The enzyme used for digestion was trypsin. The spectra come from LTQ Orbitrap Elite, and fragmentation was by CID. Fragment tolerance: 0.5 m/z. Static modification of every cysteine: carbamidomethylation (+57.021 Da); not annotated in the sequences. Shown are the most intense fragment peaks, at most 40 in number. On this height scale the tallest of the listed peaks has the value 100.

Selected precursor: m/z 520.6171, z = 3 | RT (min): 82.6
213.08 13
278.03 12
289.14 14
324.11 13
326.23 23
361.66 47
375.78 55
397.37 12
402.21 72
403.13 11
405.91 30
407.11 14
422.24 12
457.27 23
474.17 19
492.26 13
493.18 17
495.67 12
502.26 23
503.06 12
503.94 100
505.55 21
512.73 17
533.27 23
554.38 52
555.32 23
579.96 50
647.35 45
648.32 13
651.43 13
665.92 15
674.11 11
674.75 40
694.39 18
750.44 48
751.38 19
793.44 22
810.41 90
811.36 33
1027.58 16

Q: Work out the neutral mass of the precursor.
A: Evaluating 3 × (m/z − 1.00728) gives 1558.829 Da.

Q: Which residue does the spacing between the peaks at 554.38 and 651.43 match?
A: Gap: 97.05 | Match: proline (P) | Residue mass: 97.05

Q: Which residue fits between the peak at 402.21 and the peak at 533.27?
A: Gap: 131.06 | Match: methionine (M) | Residue mass: 131.04

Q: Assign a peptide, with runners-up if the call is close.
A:
#1 IVVNQPVYNMLNR | near certain

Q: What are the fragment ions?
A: {"y(2)": 289.14, "y(3)": 402.21, "y(4)": 533.27, "y(5)": 647.35, "y(5)++": 324.11, "y(6)": 810.41, "y(6)++": 405.91, "y(8)++": 503.94, "y(11)++": 674.75, "b(2)": 213.08, "b(5)": 554.38, "b(6)": 651.43, "b(6)++": 326.23, "b(7)": 750.44, "b(7)++": 375.78, "b(8)++": 457.27, "b(9)": 1027.58, "b(10)++": 579.96, "y(3) iso1": 403.13, "b(5) iso1": 555.32, "y(5) iso1": 648.32, "b(7) iso1": 751.38, "y(6) iso1": 811.36}

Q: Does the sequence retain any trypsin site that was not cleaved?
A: None were missed.

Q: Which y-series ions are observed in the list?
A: y2, y3, y4, y5, y6, y8 and y11.

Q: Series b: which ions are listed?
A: b2, b5, b6, b7, b8, b9 and b10.